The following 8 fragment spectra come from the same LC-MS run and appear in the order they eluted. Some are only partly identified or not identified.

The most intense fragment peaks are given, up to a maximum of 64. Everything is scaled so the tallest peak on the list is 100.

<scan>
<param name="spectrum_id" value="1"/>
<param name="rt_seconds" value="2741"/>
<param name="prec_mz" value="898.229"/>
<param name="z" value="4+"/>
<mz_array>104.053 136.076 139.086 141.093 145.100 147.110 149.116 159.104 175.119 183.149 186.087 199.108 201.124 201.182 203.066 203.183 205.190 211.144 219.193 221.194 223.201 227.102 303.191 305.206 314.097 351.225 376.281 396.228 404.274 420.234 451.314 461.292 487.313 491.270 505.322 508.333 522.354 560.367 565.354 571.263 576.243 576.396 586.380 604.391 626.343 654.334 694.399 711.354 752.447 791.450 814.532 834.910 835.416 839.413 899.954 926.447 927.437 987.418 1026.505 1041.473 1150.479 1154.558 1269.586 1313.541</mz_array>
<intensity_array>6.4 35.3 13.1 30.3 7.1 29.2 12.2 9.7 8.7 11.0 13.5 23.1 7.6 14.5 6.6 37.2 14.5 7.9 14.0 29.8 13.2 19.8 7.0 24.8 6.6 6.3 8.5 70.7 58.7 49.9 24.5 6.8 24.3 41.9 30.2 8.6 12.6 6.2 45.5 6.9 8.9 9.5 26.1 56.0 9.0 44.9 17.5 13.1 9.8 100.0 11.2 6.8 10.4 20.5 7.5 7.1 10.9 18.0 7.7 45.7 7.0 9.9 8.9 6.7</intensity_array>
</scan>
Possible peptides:
1. [iTRAQ8plex]-SGPHGALFK[iTRAQ8plex]PDSFVFGQSGAGNNWAK[iTRAQ8plex] as its M+1 isotope, 0.20
2. [iTRAQ8plex]-SGPHGALFK[iTRAQ8plex]PDSFVFGQSGAGN[Deamidated]NWAK[iTRAQ8plex], 0.15
3. [iTRAQ8plex]-SGPHGALFK[iTRAQ8plex]PDSFVFGQSGAGNN[Deamidated]WAK[iTRAQ8plex], 0.15
4. [iTRAQ8plex]-SGPHGALFK[iTRAQ8plex]PDSFVFGQ[Deamidated]SGAGNNWAK[iTRAQ8plex], 0.05
Either deamidation, or the instrument picked a heavier isotope.
Neutral mass: 3588.887 Da (M+1 peak)
What each peak is, taking the likeliest candidate: 451.314 y1 | 505.322 y2-NH3 | 522.354 y2 | 752.447 b9²⁺

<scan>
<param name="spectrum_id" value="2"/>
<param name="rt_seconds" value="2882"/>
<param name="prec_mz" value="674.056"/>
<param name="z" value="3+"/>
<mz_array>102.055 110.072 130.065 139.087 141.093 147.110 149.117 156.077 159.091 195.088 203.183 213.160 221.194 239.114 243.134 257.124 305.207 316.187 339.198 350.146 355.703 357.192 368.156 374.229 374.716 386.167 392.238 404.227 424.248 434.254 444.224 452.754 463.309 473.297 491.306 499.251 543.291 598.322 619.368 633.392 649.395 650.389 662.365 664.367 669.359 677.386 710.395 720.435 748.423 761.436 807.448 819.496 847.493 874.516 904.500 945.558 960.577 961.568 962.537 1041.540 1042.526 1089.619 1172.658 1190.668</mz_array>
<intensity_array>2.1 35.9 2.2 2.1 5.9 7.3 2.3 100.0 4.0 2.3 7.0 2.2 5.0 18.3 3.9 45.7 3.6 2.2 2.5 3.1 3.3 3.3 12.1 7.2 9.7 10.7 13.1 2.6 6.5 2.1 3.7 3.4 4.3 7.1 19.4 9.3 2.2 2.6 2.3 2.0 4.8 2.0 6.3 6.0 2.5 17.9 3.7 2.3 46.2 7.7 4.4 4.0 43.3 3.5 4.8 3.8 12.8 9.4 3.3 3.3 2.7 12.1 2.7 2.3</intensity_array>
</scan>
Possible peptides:
1. [iTRAQ8plex]-EIDVLALGPPPPQNVR as its M+1 isotope, 0.85
Formula: C84[13C]7H151N24[15N]O26
Protein match: protein-tyrosine-phosphatase (C7M84_002575, A0A423TQH5)
Organism: Penaeus vannamei
Neutral mass: 2019.146 Da (M+1 peak)
What each peak is: 102.055 E immonium | 355.703 y6²⁺ | 404.227 y7²⁺ | 434.254 b1 | 452.754 y8²⁺ | 662.365 b3 | 710.395 y6 | 761.436 b4 | 807.448 y7 | 874.516 b5 | 904.500 y8 | 945.558 b6

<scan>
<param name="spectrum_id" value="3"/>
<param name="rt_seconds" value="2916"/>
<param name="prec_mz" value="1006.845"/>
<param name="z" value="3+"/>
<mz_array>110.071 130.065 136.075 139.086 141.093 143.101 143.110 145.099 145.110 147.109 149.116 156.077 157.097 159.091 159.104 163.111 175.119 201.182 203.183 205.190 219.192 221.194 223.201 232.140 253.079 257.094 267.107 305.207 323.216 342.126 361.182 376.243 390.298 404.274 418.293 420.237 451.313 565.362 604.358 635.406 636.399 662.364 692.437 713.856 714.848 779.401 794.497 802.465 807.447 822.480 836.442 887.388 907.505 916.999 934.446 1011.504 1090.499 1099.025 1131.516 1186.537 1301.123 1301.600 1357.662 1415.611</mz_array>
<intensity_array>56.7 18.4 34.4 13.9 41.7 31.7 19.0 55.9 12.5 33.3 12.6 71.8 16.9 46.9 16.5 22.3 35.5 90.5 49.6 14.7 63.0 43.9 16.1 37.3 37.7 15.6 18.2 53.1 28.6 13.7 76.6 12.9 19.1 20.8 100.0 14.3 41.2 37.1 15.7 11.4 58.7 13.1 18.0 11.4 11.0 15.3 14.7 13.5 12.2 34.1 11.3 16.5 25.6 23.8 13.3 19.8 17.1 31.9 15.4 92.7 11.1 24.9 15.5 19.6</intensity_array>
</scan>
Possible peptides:
1. [iTRAQ8plex]-IFAWPHK[iTRAQ8plex]DNN[Deamidated]GIEYTFDEGR, 0.98
Formula: C124[13C]14H200N34[15N]2O40
Neutral mass: 3017.513 Da
What each peak is: 110.071 H immonium | 136.075 Y immonium | 159.091 W immonium | 175.119 y1 | 232.140 y2 | 361.182 y3 | 390.298 a1 | 418.293 b1 | 565.362 b2 | 636.399 b3 | 802.465 b8²⁺ | 822.480 b4 | 887.388 y7 | 916.999 b10²⁺ | 1099.025 y16²⁺ | 1186.537 y10 | 1301.123 y19²⁺ | 1415.611 y12

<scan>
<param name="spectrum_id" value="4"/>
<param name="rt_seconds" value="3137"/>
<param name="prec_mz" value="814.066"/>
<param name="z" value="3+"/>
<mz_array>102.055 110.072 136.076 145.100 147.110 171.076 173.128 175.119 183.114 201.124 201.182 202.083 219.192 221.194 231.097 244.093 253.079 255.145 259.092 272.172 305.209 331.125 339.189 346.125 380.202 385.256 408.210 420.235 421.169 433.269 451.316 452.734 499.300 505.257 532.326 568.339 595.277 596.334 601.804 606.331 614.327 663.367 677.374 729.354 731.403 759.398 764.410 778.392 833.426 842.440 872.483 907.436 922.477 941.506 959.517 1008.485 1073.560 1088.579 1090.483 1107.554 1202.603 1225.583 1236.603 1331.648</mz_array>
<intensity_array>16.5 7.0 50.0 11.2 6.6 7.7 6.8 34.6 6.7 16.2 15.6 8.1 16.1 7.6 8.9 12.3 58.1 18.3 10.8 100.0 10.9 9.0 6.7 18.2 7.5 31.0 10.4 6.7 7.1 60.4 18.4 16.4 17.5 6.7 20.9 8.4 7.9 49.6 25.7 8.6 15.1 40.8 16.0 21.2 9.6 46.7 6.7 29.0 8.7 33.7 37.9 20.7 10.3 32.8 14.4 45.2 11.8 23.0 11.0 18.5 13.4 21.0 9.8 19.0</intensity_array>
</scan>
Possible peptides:
1. [iTRAQ8plex]-QYYLSNEEVTEDMFIPR as its M+2 isotope, 0.99
Formula: C102[13C]7H164N25[15N]O35S
Protein match: Prolyl 3-hydroxylase 1 (C7M84_009034, A0A423T7Z1)
Organism: Penaeus vannamei
Neutral mass: 2439.176 Da (M+2 peak)
What each peak is: 102.055 E immonium | 136.076 Y immonium | 173.128 internal LS-CO | 175.119 y1 | 183.114 internal LS-H2O | 201.124 internal LS | 202.083 internal SN | 231.097 internal TE | 244.093 internal NE | 255.145 y2-NH3 | 259.092 internal EE | 272.172 y2 | 331.125 internal SNE | 346.125 internal TED | 385.256 y3 | 433.269 b1 | 532.326 y4 | 568.339 a2 | 596.334 b2 | 663.367 y5 | 731.403 a3 | 759.398 b3 | 778.392 y6 | 872.483 b4 | 907.436 y7 | 941.506 b5-H2O | 959.517 b5 | 1008.485 y8 | 1073.560 b6 | 1107.554 y9 | 1202.603 b7 | 1236.603 y10 | 1331.648 b8

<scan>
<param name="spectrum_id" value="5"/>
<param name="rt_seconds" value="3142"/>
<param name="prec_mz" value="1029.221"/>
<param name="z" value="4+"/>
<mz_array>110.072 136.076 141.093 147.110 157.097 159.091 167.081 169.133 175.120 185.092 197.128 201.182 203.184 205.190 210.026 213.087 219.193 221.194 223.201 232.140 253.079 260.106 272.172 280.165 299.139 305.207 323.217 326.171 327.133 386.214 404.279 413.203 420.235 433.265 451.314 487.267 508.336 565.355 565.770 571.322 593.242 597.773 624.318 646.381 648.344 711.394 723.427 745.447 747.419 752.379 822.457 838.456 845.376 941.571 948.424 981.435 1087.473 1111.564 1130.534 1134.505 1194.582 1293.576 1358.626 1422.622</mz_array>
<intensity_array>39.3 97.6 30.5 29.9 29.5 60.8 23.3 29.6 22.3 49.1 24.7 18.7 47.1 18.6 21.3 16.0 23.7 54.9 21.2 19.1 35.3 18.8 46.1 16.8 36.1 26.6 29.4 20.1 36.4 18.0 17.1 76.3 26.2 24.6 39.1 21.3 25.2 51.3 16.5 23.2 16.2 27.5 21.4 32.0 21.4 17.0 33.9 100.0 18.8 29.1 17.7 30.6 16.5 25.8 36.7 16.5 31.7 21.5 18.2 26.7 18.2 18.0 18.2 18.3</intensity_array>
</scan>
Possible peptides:
1. YYVC[Carbamidomethyl]VDTSGTGVLLPSIDPVEC[Carbamidomethyl]PDGQYFNDQHTNPR, 0.90
Formula: C179H265N47O61S2
Protein match: Peritrophin-44-like protein (C7M84_008578, A0A423T995)
Organism: Penaeus vannamei
Neutral mass: 4112.855 Da
What each peak is: 110.072 H immonium | 136.076 Y immonium | 175.120 y1 | 272.172 y2 | 299.139 a2 | 326.171 internal IDP | 327.133 b2 | 386.214 y3 | 413.203 internal PSID | 487.267 y4 | 624.318 y5 | 752.379 y6 | 981.435 y8 | 1087.473 y18²⁺ | 1293.576 y22²⁺

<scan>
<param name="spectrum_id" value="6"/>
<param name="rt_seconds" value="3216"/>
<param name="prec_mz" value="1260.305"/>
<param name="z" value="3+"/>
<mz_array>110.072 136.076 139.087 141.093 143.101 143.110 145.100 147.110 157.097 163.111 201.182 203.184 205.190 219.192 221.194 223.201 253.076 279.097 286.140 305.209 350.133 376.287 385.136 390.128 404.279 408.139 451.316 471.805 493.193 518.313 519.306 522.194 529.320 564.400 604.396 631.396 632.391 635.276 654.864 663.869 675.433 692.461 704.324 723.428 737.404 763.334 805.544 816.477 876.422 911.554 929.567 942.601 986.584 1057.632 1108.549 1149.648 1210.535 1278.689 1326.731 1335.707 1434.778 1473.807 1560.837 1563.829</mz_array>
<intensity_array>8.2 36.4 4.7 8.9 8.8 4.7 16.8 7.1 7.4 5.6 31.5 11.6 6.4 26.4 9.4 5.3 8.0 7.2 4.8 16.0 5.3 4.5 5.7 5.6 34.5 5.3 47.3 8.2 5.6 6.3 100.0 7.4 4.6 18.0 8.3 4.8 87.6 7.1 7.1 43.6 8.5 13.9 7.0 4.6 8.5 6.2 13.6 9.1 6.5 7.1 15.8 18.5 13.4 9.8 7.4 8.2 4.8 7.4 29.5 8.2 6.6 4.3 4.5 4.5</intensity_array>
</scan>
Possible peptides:
1. [iTRAQ8plex]-VDIPSIGYEGVEYDVDYSFPGDN[Deamidated]HLQIK[iTRAQ8plex], 0.99
Formula: C158[13C]14H256N38[15N]2O55
Neutral mass: 3777.893 Da
What each peak is: 110.072 H immonium | 136.076 Y immonium | 157.097 internal GV | 279.097 internal YD | 286.140 internal EGV | 350.133 internal GYE | 376.287 a1 | 385.136 internal PGDN[Deamidated] | 390.128 internal EYD-H2O | 404.279 b1 | 408.139 internal EYD | 451.316 y1 | 471.805 y5²⁺ | 493.193 internal YDVD | 519.306 b2 | 522.194 internal PGDN[Deamidated]H | 529.320 y6²⁺ | 564.400 y2 | 604.396 a3 | 632.391 b3 | 635.276 internal PGDN[Deamidated]HL | 654.864 y9-H2O²⁺ | 663.869 y9²⁺ | 675.433 y3-NH3 | 692.461 y3 | 737.404 y10²⁺ | 805.544 y4 | 816.477 b5 | 911.554 b6-H2O | 929.567 b6 | 942.601 y5 | 986.584 b7 | 1057.632 y6 | 1108.549 y16²⁺ | 1149.648 b8 | 1278.689 b9 | 1326.731 y9 | 1335.707 b10 | 1434.778 b11 | 1473.807 y10 | 1560.837 y11 | 1563.829 b12

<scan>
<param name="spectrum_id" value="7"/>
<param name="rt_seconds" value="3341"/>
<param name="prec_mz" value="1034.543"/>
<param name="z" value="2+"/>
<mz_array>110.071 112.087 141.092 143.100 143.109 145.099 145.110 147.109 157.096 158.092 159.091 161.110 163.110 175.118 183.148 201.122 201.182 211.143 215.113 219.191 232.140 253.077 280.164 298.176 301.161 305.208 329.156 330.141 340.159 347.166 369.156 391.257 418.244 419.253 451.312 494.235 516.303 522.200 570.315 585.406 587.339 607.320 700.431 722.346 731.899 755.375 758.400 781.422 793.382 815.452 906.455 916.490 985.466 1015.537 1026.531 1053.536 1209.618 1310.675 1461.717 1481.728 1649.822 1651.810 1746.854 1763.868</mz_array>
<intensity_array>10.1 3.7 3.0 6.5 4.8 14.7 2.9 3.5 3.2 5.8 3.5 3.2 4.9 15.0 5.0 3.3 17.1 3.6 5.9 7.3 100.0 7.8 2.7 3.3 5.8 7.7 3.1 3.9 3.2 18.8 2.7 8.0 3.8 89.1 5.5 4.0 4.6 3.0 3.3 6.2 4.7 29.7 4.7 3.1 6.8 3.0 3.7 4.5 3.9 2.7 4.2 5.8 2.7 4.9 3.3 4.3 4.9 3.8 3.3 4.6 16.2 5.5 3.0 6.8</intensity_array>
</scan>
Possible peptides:
1. [iTRAQ8plex]-NPAGNTGVFLADLFN[Deamidated]GR, 0.99
Formula: C85[13C]7H142N25[15N]O28
Protein match: Lamin-B receptor of TUDOR domain-containing protein (C7M84_001898, A0A3R7QHT8)
Organism: Penaeus vannamei
Neutral mass: 2067.071 Da
What each peak is: 112.087 R-NH3 immonium | 157.096 internal GV | 158.092 y1-NH3 | 175.118 y1 | 215.113 y2-NH3 | 232.140 y2 | 329.156 y3-H2O | 330.141 y3-NH3 | 340.159 internal PAGN | 347.166 y3 | 391.257 a1 | 419.253 b1 | 494.235 y4 | 516.303 b2 | 570.315 b3-NH3 | 587.339 b3 | 607.320 y5 | 722.346 y6 | 758.400 b5 | 793.382 y7 | 906.455 y8 | 916.490 b7 | 1015.537 b8 | 1053.536 y9 | 1209.618 y11 | 1310.675 y12 | 1481.728 y14 | 1649.822 y16

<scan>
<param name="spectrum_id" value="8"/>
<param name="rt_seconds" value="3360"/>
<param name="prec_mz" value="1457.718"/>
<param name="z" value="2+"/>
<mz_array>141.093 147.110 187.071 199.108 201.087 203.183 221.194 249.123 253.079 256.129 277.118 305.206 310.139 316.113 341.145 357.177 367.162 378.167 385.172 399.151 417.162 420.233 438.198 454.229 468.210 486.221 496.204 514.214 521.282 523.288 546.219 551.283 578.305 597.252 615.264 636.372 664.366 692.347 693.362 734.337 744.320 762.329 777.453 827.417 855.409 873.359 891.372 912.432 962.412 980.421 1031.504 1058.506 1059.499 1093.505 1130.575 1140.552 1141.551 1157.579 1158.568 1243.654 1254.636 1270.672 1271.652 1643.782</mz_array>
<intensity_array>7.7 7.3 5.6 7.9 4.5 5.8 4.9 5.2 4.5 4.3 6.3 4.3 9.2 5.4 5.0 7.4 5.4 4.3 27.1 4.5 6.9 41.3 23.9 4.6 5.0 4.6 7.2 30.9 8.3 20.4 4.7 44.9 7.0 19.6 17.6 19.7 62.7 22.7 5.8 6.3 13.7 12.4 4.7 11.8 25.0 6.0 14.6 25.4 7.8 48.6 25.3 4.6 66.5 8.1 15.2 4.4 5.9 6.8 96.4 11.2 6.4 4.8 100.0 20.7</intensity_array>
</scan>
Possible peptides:
1. [iTRAQ8plex]-DTGNYGFVLPPDQIIPTGEETFEA, 0.90
Formula: C125[13C]7H196N29[15N]O44
Protein match: Carboxypeptidase B (C7M84_024973, A0A3R7SYN4)
Organism: Penaeus vannamei
Neutral mass: 2913.421 Da
What each peak is: 187.071 internal GE | 199.108 internal PT | 201.087 y2-H2O | 249.123 internal TF | 256.129 internal PTG | 277.118 internal FE | 310.139 internal PPD | 316.113 internal GEE | 341.145 internal PDQ | 357.177 internal DQI | 378.167 internal ETF | 385.172 internal PTGE | 417.162 internal TGEE | 420.233 b1 | 438.198 internal PPDQ | 454.229 internal PDQI | 514.214 internal PTGEE | 521.282 b2 | 551.283 internal PPDQI | 578.305 b3 | 664.366 internal PPDQII | 692.347 b4 | 827.417 a5 | 855.409 b5 | 912.432 b6 | 962.412 y9-H2O | 980.421 y9 | 1031.504 a7 | 1059.499 b7 | 1093.505 y10 | 1130.575 a8 | 1140.552 b8-H2O | 1141.551 b8-NH3 | 1158.568 b8 | 1243.654 a9 | 1254.636 b9-NH3 | 1271.652 b9 | 1643.782 y15

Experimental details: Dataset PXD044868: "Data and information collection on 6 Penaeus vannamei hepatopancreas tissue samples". The biological material was derived from Penaeus vannamei. enzyme=trypsin. MS used: Q Exactive HF.